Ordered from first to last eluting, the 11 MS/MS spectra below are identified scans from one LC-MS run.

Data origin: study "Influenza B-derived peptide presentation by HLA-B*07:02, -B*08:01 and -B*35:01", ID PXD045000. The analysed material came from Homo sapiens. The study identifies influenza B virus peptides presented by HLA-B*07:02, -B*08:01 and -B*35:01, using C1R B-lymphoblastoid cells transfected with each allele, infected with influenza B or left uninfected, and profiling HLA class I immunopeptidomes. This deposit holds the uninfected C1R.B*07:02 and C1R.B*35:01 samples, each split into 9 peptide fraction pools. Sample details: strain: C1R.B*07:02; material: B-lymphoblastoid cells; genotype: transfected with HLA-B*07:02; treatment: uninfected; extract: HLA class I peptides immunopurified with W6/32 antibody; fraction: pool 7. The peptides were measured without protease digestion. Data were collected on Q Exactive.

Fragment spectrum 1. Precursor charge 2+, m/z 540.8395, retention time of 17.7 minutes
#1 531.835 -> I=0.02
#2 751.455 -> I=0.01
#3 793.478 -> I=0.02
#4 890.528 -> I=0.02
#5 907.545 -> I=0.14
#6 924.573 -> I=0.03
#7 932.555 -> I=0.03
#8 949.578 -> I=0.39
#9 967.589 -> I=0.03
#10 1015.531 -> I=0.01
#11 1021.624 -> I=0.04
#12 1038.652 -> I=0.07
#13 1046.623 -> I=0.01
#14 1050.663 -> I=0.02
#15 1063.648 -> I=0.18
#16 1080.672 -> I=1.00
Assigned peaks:
924.573  y8
793.478  b7
949.578  b8
907.545  y8-NH3
932.555  b8-NH3
531.835  p-H2O++
1080.672  p
First choice: RPSPAKRRL
Estimated probability: 90%
Theoretical neutral mass: 1079.6676 Da; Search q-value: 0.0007; Neutral mass: 1079.664 Da

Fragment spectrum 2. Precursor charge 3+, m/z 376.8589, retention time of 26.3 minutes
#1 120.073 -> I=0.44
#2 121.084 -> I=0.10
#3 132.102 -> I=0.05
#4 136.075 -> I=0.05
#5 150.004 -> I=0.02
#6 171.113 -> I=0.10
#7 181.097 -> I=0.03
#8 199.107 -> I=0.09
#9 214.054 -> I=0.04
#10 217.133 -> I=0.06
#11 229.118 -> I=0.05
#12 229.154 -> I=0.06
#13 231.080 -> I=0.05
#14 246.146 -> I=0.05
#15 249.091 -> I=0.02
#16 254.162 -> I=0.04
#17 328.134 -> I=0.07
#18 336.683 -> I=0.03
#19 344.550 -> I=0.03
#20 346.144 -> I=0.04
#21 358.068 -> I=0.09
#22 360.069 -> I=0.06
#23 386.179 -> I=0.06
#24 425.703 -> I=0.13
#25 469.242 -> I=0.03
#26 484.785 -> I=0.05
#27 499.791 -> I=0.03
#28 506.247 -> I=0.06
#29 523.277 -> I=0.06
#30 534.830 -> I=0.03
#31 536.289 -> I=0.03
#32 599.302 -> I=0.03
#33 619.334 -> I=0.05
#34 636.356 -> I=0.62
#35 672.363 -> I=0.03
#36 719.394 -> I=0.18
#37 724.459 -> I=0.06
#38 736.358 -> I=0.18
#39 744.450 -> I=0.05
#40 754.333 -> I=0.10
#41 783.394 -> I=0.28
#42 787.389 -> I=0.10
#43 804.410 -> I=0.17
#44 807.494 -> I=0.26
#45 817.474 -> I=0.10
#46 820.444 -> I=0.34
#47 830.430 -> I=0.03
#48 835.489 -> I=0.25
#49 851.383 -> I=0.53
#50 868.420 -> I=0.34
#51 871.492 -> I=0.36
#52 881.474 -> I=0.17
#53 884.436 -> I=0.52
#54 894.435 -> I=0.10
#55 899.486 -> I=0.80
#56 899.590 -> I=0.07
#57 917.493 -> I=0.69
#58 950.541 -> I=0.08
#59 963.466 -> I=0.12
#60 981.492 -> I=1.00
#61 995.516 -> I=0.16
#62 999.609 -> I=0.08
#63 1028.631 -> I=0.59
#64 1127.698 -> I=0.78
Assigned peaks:
132.102  y1
246.146  y2
636.356  y5
783.394  y6
884.436  y7
981.492  y8
229.118  y2-NH3
619.334  y5-NH3
719.394  y6-CH4SO
820.444  y7-CH4SO
917.493  y8-CH4SO
217.133  a2
328.134  int. PTM[+15.9949]-H2O
346.144  int. PTM[+15.9949]
736.358  int. PTM[+15.9949]PRH
First choice: FPTM[+15.9949]PRHNL
Estimated probability: 99%
Theoretical neutral mass: 1127.5546 Da; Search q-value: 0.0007; Neutral mass: 1127.555 Da

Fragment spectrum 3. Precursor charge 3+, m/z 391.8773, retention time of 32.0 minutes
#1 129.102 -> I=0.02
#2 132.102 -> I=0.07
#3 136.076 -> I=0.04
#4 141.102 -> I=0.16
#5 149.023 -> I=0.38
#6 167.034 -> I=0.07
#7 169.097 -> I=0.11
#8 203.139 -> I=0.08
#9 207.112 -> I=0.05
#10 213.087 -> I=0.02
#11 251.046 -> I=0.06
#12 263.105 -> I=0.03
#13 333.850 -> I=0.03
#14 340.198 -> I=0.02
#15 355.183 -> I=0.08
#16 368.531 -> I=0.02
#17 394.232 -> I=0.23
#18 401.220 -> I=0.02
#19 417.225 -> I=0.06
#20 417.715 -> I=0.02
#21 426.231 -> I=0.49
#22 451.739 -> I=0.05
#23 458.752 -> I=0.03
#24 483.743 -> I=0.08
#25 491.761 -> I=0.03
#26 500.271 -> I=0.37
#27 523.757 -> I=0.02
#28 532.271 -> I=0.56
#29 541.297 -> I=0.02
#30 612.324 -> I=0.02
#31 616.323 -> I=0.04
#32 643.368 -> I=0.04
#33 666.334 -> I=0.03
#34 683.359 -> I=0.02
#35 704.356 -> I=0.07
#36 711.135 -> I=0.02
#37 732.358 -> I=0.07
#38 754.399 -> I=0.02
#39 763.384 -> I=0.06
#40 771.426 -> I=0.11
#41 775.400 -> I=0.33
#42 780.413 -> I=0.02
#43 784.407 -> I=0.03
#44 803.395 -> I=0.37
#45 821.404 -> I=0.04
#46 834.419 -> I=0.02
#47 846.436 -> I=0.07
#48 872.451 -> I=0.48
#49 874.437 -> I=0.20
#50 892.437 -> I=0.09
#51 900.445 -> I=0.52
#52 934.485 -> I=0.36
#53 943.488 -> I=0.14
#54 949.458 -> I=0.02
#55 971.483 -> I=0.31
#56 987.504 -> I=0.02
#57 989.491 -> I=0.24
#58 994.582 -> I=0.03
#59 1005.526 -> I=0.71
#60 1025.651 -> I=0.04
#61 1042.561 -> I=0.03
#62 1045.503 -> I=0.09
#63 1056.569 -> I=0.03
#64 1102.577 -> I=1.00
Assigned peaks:
132.102  y1
203.139  y2
340.198  y3
643.368  y5
771.426  y6
934.485  y7
1005.526  y8
1102.577  y9
169.097  b2
834.419  b7
417.715  b7++
971.483  b8
754.399  y6-NH3
141.102  a2
943.488  a8
616.323  int. PAYQR
763.384  int. PAYQRF
136.076  imm(Y)
First choice: APAYQRFHAL
Estimated probability: 99%
Theoretical neutral mass: 1172.6091 Da; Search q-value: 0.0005; Neutral mass: 1172.610 Da

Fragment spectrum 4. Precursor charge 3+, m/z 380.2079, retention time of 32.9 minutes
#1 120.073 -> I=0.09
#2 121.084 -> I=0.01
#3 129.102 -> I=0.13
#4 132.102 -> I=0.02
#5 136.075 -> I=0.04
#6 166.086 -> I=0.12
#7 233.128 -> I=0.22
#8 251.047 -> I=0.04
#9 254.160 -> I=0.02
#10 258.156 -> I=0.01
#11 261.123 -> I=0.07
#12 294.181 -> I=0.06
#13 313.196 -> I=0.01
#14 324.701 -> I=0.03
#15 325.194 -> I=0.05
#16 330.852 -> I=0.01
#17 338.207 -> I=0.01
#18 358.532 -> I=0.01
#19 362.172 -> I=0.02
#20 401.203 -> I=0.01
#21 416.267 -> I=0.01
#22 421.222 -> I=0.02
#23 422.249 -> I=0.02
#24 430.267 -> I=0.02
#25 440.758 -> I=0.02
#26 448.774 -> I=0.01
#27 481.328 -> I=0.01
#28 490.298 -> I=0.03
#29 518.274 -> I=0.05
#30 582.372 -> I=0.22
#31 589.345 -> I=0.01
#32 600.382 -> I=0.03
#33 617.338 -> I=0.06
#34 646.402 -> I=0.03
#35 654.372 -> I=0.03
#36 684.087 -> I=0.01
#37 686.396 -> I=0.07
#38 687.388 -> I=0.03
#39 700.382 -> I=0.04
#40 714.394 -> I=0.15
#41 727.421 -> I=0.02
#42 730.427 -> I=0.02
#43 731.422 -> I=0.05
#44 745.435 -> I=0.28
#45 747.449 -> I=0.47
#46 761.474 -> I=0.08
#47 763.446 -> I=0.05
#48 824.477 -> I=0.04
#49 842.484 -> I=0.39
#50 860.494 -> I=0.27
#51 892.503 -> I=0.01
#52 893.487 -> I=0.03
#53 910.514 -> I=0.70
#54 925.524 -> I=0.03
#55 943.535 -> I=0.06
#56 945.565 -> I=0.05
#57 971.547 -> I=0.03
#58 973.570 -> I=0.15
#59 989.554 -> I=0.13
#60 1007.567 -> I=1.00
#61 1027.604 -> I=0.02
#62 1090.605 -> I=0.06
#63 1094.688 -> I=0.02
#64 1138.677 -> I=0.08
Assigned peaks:
166.086  y1
294.181  y2
490.298  y4
646.402  y5
747.449  y6
910.514  y7
1007.567  y8
730.427  y6-NH3
892.503  y7-H2O
893.487  y7-NH3
989.554  y8-H2O
233.128  int. PY-CO
254.160  int. RP
258.156  int. TR
261.123  int. PY
362.172  int. PYT
421.222  int. YTR
481.328  int. RPVK
518.274  int. PYTR
714.394  int. PYTRPV
136.075  imm(Y)
First choice: MPYTRPVKF
Estimated probability: 99%
Theoretical neutral mass: 1137.6005 Da; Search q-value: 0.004; Neutral mass: 1137.602 Da

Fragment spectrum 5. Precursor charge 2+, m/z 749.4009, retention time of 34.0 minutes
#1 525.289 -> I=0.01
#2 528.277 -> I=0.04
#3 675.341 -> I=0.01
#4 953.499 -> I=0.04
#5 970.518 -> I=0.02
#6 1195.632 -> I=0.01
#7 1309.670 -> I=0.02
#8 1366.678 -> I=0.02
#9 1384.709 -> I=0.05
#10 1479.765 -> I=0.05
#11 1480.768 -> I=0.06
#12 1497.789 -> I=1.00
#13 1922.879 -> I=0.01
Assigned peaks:
528.277  y5
675.341  y6
525.289  b4
970.518  b8
1195.632  b10
1309.670  b11
1366.678  b12
953.499  b8-NH3
1497.789  p
First choice: RPRDQAVFPQNGL
Estimated probability: 90%
Theoretical neutral mass: 1496.7848 Da; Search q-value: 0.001; Neutral mass: 1496.787 Da

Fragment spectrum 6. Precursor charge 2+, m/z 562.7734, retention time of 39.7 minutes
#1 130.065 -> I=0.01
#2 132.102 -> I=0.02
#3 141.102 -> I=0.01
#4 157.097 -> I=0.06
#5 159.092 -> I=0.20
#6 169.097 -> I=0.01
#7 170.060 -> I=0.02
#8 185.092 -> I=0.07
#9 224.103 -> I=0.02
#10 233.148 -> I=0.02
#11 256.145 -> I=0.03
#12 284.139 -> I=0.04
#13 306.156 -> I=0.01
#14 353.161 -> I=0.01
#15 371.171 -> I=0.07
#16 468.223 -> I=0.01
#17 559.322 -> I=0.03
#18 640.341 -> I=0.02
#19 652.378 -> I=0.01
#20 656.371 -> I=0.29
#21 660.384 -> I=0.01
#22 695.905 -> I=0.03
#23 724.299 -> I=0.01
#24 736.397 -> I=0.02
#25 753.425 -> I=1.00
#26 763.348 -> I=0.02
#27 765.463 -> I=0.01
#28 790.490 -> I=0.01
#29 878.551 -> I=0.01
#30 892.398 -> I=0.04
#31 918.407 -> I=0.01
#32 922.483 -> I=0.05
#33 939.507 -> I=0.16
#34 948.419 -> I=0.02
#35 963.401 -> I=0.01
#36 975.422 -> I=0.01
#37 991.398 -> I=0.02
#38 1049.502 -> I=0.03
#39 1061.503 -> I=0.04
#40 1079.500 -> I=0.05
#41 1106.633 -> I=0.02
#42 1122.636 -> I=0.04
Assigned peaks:
132.102  y1
233.148  y2
169.097  b2
306.156  b3
763.348  b7
892.398  b8
975.422  b9-H2O
141.102  a2
159.092  imm(W)
First choice: APHPSSWETL
Estimated probability: 90%
Theoretical neutral mass: 1123.5298 Da; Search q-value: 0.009; Neutral mass: 1123.532 Da

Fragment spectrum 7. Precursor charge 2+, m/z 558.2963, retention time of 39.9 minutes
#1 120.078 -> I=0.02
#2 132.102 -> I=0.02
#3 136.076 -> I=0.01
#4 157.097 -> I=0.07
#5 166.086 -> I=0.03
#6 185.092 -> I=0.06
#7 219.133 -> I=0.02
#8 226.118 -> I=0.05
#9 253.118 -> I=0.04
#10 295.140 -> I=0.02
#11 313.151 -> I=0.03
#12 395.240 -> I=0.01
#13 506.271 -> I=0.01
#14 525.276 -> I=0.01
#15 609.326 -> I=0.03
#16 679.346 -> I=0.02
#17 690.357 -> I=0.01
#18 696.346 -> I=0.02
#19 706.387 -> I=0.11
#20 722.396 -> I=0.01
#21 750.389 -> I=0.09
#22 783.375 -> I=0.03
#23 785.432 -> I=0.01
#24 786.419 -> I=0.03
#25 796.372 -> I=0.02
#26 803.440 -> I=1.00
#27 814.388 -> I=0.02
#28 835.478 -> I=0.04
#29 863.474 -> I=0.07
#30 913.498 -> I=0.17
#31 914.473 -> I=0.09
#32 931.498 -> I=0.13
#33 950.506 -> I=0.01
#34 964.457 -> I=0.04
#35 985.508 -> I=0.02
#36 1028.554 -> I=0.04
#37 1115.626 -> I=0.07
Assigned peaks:
132.102  y1
219.133  y2
706.387  y6
803.440  y7
931.498  y8
1028.554  y9
185.092  b2
313.151  b3
785.432  y7-H2O
786.419  y7-NH3
913.498  y8-H2O
914.473  y8-NH3
506.271  y9-NH3++
295.140  b3-H2O
157.097  a2
226.118  int. PQ
120.078  imm(F)
First choice: SPQPPRFSSL
Estimated probability: 99%
Theoretical neutral mass: 1114.5771 Da; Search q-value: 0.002; Neutral mass: 1114.578 Da

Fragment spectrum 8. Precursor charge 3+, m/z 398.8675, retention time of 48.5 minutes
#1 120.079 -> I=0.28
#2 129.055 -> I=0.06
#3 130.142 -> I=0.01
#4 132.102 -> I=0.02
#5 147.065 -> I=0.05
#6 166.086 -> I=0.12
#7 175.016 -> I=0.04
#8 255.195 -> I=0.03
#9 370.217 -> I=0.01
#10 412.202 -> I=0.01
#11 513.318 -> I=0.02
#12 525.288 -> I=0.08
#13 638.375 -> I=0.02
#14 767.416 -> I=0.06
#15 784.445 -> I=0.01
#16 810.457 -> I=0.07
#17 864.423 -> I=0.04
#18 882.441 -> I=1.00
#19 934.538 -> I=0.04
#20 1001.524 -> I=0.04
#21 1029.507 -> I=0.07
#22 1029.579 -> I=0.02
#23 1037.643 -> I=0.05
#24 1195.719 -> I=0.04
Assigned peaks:
166.086  y1
525.288  b4
638.375  b5
767.416  b6
882.441  b7
1029.507  b8
864.423  b7-H2O
120.079  imm(F)
First choice: RPRDLEDFF
Estimated probability: 99%
Theoretical neutral mass: 1193.5829 Da; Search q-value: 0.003; Neutral mass: 1193.581 Da

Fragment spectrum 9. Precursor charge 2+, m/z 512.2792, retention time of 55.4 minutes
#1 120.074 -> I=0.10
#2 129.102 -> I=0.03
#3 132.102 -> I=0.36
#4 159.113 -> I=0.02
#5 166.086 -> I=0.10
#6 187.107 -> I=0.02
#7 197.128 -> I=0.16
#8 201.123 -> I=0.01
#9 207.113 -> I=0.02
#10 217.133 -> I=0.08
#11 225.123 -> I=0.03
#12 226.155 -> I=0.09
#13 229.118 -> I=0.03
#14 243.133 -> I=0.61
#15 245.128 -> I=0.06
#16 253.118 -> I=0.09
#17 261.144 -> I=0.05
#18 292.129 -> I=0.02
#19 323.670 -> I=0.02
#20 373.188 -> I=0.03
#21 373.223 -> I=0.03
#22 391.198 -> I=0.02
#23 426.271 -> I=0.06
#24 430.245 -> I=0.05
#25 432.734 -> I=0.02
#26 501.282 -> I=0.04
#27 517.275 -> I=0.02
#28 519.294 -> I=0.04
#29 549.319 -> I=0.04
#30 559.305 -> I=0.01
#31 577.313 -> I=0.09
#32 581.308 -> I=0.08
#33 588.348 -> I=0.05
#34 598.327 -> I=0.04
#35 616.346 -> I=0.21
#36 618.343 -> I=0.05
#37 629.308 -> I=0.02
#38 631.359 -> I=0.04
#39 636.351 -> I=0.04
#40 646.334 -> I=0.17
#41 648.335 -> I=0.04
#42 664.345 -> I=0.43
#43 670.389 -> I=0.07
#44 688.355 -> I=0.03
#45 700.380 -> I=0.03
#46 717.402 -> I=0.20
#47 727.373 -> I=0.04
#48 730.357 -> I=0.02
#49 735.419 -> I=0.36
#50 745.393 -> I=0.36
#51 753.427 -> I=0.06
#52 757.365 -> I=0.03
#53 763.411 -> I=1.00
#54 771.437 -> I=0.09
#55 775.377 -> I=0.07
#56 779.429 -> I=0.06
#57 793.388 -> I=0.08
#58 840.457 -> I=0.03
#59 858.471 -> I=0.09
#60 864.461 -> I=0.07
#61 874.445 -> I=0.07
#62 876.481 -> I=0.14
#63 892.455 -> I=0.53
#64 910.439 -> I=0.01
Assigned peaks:
132.102  y1
261.144  y2
779.429  y7
876.481  y8
245.128  b2
373.223  b3
430.245  b4
577.313  b5
664.345  b6
763.411  b7
892.455  b8
243.133  y2-H2O
858.471  y8-H2O
207.113  b4-NH3++
559.305  b5-H2O
646.334  b6-H2O
323.670  b6-H2O++
874.445  b8-H2O
217.133  a2
549.319  a5
636.351  a6
735.419  a7
864.461  a8
159.113  int. SV-CO
187.107  int. SV
201.123  int. VE-CO
226.155  int. PK
229.118  int. VE
292.129  int. GFS
391.198  int. GFSV
517.275  int. PKGFS
616.346  int. PKGFSV
First choice: FPKGFSVEL
Estimated probability: 99%
Theoretical neutral mass: 1022.5437 Da; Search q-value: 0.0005; Neutral mass: 1022.544 Da

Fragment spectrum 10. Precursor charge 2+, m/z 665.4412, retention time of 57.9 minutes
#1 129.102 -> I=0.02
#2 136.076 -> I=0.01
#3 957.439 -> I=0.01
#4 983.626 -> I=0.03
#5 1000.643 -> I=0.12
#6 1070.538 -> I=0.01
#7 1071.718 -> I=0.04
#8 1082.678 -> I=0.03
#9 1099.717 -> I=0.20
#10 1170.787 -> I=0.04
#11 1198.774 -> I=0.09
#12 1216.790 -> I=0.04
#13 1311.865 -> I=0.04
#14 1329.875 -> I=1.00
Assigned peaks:
1000.643  b9
1099.717  b10
1198.774  b11
983.626  b9-NH3
1082.678  b10-NH3
1071.718  a10
1170.787  a11
1329.875  p
First choice: RPRGLPPLLVVL
Estimated probability: 90%
Theoretical neutral mass: 1328.8656 Da; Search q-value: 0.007; Neutral mass: 1328.868 Da

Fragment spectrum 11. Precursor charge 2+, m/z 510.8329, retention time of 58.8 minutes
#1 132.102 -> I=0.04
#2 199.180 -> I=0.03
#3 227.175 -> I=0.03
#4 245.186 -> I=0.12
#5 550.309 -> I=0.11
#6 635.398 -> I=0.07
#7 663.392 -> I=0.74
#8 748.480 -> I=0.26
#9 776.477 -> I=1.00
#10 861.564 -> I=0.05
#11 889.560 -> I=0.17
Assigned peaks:
132.102  y1
245.186  y2
550.309  b6
663.392  b7
776.477  b8
889.560  b9
227.175  y2-H2O
635.398  a7
748.480  a8
861.564  a9
First choice: RPAGPALLLL
Estimated probability: 90%
Theoretical neutral mass: 1019.6492 Da; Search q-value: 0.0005; Neutral mass: 1019.651 Da